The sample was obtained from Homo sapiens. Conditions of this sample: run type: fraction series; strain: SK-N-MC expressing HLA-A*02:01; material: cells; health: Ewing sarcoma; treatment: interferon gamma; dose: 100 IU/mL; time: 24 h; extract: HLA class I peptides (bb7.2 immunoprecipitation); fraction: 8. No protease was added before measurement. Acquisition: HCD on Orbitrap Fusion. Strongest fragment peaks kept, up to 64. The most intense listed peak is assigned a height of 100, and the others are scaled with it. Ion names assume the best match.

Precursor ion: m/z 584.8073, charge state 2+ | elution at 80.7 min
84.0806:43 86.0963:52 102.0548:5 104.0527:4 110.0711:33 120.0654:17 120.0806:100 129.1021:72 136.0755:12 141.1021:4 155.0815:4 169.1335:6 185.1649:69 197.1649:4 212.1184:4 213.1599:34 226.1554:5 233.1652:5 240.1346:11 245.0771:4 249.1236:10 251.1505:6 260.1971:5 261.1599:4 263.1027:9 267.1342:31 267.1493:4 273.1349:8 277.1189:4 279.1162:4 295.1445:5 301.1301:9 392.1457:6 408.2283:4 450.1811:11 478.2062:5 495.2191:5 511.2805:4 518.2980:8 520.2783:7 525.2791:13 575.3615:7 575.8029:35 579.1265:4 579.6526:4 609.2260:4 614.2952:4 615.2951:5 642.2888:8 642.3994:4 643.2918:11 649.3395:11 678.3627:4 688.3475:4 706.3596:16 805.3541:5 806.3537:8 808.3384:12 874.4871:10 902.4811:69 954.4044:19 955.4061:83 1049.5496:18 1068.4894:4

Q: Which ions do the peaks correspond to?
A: 120.0654 is y1+ +T | 267.1342 is y2+ +F | 520.2783 is y5+ +GPV | 518.2980 is b4+ | 649.3395 is b5+ +M | 706.3596 is b6+ +G | 902.4811 is b8+ +PV | 1049.5496 is b9+ +F | 525.2791 is b9++ | 102.0548 is y1-H2O+ | 249.1236 is y2-H2O+ | 688.3475 is b6-H2O+ | 678.3627 is a6+ | 874.4871 is a8+ | 575.8029 is prec-H2O++ | 155.0815 is int GP | 233.1652 is int IF-CO | 261.1599 is int IF | 277.1189 is int FE | 84.0806 is imm(K-NH3) | 86.0963 is imm(L/I) | 104.0527 is imm(M) | 120.0806 is imm(F)

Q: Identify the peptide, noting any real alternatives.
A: KIFEMGPVFT, near certain